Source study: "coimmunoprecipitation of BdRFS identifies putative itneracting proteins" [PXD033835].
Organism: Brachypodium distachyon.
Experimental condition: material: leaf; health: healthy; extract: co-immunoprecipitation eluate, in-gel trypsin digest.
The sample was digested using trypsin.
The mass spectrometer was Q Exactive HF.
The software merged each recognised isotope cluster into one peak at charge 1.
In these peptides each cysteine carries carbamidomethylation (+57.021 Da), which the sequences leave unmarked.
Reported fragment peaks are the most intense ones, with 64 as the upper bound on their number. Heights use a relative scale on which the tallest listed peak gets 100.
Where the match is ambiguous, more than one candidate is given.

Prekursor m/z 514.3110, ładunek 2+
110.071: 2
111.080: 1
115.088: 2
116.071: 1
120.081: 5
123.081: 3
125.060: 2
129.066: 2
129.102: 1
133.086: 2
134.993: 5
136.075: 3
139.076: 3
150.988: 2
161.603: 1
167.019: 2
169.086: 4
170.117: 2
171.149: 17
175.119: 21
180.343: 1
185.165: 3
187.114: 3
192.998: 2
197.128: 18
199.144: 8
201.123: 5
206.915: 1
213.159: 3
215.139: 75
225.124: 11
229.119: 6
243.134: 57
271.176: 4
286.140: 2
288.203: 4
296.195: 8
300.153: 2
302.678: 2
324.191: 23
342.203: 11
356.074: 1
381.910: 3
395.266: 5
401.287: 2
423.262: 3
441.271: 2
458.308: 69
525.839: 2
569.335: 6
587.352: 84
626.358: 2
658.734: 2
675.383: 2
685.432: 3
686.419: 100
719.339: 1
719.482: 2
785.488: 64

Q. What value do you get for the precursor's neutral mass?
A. Subtract 1.00728 from the m/z and multiply the result by 2: 1026.607 Da.

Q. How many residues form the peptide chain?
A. 9 residues long.

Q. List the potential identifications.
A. ELVVQ[Deamidated]GLLR
Confidence: very high, 99%
Next best: none

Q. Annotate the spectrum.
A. [(175.119, "y1"), (288.203, "y2"), (401.287, "y3"), (458.308, "y4"), (587.352, "y5"), (686.419, "y6"), (785.488, "y7"), (243.134, "b2"), (342.203, "b3"), (441.271, "b4"), (271.176, "y2-17"), (225.124, "b2-18"), (324.191, "b3-18"), (423.262, "b4-18"), (215.139, "a2"), (171.149, "int VV-28"), (185.165, "int LV-28"), (199.144, "int VV"), (201.123, "int VQ[Deamidated]-28"), (213.159, "int LV"), (229.119, "int VQ[Deamidated]"), (286.140, "int VQ[Deamidated]G"), (300.153, "int Q[Deamidated]GL")]

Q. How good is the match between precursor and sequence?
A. Expected m/z 514.3109; deviation +0.1 ppm.

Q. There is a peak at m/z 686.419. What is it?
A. The peak at m/z 686.419 belongs to y6, i.e. the last 6 residues (VQGLLR), charge 1+.

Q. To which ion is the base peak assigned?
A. The signal at m/z 686.419 is annotated y6: the last 6 residues (VQGLLR), charge 1+.